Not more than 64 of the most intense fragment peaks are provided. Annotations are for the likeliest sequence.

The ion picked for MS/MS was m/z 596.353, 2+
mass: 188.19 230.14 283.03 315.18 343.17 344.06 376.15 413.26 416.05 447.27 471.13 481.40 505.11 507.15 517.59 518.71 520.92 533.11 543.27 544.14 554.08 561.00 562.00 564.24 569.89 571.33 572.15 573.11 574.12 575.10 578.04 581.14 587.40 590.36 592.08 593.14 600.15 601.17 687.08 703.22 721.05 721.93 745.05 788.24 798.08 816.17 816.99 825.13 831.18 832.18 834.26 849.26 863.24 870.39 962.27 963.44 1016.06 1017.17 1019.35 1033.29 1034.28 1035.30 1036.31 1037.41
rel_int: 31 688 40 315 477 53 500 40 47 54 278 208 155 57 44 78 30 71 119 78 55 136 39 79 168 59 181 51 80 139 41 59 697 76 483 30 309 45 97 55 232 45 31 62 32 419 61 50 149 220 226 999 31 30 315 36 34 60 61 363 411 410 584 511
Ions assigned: y1 at 376.15, b3 at 471.13, y2 at 505.11, a4 at 572.15, y3-H2O at 574.12, y3-NH3 at 575.10, p-H2O++ at 587.40, y3 at 592.08, y3 isotope at 593.14, b4 at 600.15, b4 isotope at 601.17, b5 at 687.08, y4-H2O at 703.22, y4 at 721.05, y4 isotope at 721.93, a6 at 788.24, b6 at 816.17, b6 isotope at 816.99, y5 at 834.26
Rank 1: (+229.16)-GALESEK(+229.16) (95%)
Mods: a TMT 6/10/11-plex tag on the N-terminus and a TMT 6/10/11-plex tag on K7
Formula: C46[13C]8H92N10[15N]2O17
Bond coverage: 5 of 6
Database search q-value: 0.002

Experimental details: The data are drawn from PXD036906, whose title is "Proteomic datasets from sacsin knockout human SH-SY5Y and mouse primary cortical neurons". Biological source: Mus musculus. The digestion used trypsin. Ions fragmented via CID. Fragments were measured at unit resolution, so match them within 0.5 m/z.